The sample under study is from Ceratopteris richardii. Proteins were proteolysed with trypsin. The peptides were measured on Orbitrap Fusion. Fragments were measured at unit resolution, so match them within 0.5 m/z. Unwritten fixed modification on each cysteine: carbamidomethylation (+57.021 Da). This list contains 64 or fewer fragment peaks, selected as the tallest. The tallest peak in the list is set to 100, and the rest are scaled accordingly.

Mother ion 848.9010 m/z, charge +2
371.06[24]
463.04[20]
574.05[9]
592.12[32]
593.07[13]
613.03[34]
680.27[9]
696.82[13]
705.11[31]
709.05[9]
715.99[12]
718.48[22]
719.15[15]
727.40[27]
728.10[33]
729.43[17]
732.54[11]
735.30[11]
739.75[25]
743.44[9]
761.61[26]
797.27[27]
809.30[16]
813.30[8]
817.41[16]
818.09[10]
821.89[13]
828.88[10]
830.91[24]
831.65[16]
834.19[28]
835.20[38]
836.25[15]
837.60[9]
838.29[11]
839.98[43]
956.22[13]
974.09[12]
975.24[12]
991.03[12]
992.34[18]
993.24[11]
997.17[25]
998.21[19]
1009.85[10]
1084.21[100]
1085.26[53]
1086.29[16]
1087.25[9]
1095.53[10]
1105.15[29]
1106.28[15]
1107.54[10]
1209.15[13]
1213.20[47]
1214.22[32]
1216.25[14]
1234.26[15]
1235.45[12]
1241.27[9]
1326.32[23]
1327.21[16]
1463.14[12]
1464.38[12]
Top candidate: LEQLESYEIEGGDSK
Posterior probability: 99%
Other candidates: none in contention
Monoisotopic mass: 1695.7839 Da; Precursor error: +2.1 ppm; Bond coverage: 9 of 14; Protein: F-ATPase gamma subunit (KP509_04G095200, A0A8T2UZC2); Residues: 238-252; Precursor neutral mass: 1695.787 Da; Residues whose order the peaks leave open: L1-E2, G11-K15
Peak labels: 371.06 = b(3), 463.04 = y(5), 574.05 = y(6)-H2O, 592.12 = y(6), 593.07 = y(6) M+1, 613.03 = b(5), 705.11 = y(7), 728.10 = y(13)(2+), 834.19 = y(8), 839.98 = precursor-H2O(2+), 974.09 = b(8)-H2O, 992.34 = b(8), 993.24 = b(8) M+1, 997.17 = y(9), 998.21 = y(9) M+1, 1084.21 = y(10), 1085.26 = y(10) M+1, 1105.15 = b(9), 1106.28 = b(9) M+1, 1213.20 = y(11), 1214.22 = y(11) M+1, 1216.25 = b(10)-H2O, 1234.26 = b(10), 1235.45 = b(10) M+1, 1326.32 = y(12), 1327.21 = y(12) M+1